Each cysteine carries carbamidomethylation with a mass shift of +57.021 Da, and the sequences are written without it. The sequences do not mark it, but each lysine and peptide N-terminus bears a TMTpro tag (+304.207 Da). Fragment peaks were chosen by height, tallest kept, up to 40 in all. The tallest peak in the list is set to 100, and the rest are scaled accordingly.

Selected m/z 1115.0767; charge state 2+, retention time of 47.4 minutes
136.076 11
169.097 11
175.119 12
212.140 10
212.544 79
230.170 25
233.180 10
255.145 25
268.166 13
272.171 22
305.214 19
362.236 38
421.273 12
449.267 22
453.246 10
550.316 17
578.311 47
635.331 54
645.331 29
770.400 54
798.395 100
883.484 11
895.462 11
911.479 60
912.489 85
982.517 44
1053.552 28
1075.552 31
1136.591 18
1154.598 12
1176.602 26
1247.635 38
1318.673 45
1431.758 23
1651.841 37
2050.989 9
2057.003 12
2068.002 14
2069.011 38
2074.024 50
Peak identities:
imm. Y	136.076
int. PA	169.097
y1	175.119
y2-NH3	255.145
int. PAV	268.166
y2	272.171
whole tag	305.214
b1	362.236
a2	421.273
b2	449.267
int. PAVGQ	453.246
a3	550.316
b3	578.311
b4	635.331
y6	645.331
a5	770.400
b5	798.395
a6	883.484
y9-NH3	895.462
b6	911.479
y9	912.489
b7	982.517
b8	1053.552
y10	1075.552
b9-H2O	1136.591
b9	1154.598
y11	1176.602
y12	1247.635
y13	1318.673
y14	1431.758
y16	1651.841
Peptide: GSEGYLAATYPAVGQTSPR 99%
PTMs: only the fixed ones; Mass error: -0.4 ppm; Intensity explained: 80%; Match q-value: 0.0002; Protein: Neurofibromin (Nf1, P97526); Position in protein: 2480-2498; Organism: Rattus norvegicus; Observed mass: 2228.139 Da; Stretches of unproven order: P11-V13, G14-S17

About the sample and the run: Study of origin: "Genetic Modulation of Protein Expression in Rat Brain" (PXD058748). The origin of the sample is Rattus norvegicus. Sample conditions: material: whole brain. Protease for the digest: trypsin. Fragmentation by HCD; spectra measured on Orbitrap Fusion.